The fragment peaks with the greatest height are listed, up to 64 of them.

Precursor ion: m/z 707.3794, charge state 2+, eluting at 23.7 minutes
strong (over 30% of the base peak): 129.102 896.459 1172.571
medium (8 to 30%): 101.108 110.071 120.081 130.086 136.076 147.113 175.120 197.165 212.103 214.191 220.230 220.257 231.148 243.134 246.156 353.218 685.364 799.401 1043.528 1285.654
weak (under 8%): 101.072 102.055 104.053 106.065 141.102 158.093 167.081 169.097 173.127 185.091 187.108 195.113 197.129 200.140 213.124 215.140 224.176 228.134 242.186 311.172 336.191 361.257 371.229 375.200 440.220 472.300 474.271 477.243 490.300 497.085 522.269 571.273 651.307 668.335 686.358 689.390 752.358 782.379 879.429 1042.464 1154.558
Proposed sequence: KIEFPNPNVEAR (0.99)
Mods: none
Molecular formula: C63H100N18O19
Precursor error: +2.1 ppm
Cleavages seen: 10 of 11
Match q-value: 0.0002
From protein: 26S protease regulatory subunit 8, putative (PF3D7_1248900, Q8I4U5)
Taxon: Plasmodium falciparum
Ions assigned:
101.108,a1
102.055,Imm-E
120.081,Imm-F
158.093,y1-NH3
175.120,y1
212.103,internal PN
214.191,a2
215.140,internal IE-CO
224.176,b2-H2O
242.186,b2
243.134,internal IE
246.156,y2
311.172,internal PNV
353.218,b3-H2O
371.229,b3
375.200,y3
440.220,y8-NH3^2
474.271,y4
522.269,y9^2
651.307,internal PNPNVE
668.335,y6-NH3
685.364,y6
782.379,y7-NH3
799.401,y7
879.429,y8-NH3
896.459,y8
1043.528,y9
1154.558,y10-H2O
1172.571,y10
1285.654,y11

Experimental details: The sample was taken from Plasmodium falciparum 3D7. Sample details: genotype: episomal PfRbx1-myc expression; treatment: Myc-Trap immunoprecipitation; extract: anti-Myc immunoprecipitate eluate. enzyme=trypsin. MS2 spectra: HCD, acquired on Q Exactive HF.